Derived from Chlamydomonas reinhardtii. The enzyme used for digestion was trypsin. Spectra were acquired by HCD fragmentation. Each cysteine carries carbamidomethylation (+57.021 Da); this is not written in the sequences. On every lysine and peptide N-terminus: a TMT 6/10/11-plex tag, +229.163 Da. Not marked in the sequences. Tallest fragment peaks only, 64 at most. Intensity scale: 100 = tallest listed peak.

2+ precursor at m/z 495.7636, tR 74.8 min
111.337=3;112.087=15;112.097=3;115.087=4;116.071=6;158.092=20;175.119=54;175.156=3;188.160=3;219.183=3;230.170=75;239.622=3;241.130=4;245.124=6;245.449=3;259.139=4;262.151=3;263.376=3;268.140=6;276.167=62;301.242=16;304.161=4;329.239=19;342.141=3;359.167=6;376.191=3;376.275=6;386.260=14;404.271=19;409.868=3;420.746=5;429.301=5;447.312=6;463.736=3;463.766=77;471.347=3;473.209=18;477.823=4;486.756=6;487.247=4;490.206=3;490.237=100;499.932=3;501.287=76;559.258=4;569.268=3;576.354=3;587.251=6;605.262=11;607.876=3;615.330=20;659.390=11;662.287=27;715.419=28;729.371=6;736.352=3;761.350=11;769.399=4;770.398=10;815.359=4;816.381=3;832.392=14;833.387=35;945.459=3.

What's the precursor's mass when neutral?
Neutral mass = 2 × (m/z − 1.00728) = 989.513 Da.

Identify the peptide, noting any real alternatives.
VGN[Deamidated]NNSR, probability 99%

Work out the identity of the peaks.
112.087 = imm R-17, 158.092 = y1-17, 175.119 = y1, 230.170 = cleaved tag, 245.124 = y2-17, 262.151 = y2, 301.242 = a1, 329.239 = b1, 359.167 = y3-17, 376.191 = y3, 386.260 = b2, 473.209 = y4-17, 486.756 = p-18^2+, 487.247 = p-17^2+, 490.237 = y4, 501.287 = b3, 587.251 = y5-18, 605.262 = y5, 615.330 = b4, 662.287 = y6, 729.371 = b5

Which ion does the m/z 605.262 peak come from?
The annotation at m/z 605.262 is y5, which stands for the last 5 residues (NNNSR), charge 1+.